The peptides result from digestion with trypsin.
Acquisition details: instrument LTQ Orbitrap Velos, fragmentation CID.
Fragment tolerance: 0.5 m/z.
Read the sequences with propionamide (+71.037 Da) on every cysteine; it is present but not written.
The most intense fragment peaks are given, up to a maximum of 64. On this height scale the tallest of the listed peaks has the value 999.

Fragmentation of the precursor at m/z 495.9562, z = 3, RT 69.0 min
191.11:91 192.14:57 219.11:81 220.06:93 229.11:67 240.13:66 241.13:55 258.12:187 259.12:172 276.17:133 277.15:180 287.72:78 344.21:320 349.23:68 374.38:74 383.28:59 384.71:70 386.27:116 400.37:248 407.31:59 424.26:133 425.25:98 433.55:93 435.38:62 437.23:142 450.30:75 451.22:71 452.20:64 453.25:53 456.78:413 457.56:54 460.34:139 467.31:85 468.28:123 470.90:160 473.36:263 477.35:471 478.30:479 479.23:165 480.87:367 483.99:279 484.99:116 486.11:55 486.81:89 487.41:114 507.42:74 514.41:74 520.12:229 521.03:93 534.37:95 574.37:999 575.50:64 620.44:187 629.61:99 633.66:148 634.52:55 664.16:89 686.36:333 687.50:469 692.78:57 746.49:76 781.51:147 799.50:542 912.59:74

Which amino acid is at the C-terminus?
Lysine, symbol K.

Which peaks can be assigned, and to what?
[(574.37, "y5"), (799.50, "b8"), (687.50, "y6"), (456.78, "b9++"), (686.36, "b7"), (473.36, "y4"), (400.37, "b8++"), (620.44, "y12-H2O++"), (629.61, "y12++"), (534.37, "y10-H2O++"), (486.81, "y9++"), (287.72, "y5++"), (374.38, "y3"), (507.42, "b10++"), (912.59, "b9"), (514.41, "b5"), (229.11, "b2"), (575.50, "y5 iso1"), (383.28, "b4-H2O")]

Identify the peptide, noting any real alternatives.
{"LDATIGDIITVNIK": "99%"}

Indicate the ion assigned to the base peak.
At m/z 574.37: y5, corresponding to the last 5 residues (TVNIK), charge 1+.